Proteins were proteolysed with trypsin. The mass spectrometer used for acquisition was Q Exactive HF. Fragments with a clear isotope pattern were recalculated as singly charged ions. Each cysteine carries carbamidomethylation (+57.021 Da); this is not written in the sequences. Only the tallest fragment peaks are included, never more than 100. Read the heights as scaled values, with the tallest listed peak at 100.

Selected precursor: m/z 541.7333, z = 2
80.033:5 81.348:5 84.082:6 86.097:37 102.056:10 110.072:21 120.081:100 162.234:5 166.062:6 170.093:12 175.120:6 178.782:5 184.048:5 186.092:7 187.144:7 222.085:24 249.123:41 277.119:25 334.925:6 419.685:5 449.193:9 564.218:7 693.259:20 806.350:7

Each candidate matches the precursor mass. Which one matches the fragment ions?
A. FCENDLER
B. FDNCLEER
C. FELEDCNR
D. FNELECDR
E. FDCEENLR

Selected: C, FELEDCNR.

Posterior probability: 99%
Identified fragments: 120.081 [imm. F], 249.123 [a2], 86.097 [imm. L/I], 277.119 [b2], 693.259 [y5], 102.056 [imm. E], 449.193 [y3], 564.218 [y4], 806.350 [y6], 175.120 [y1]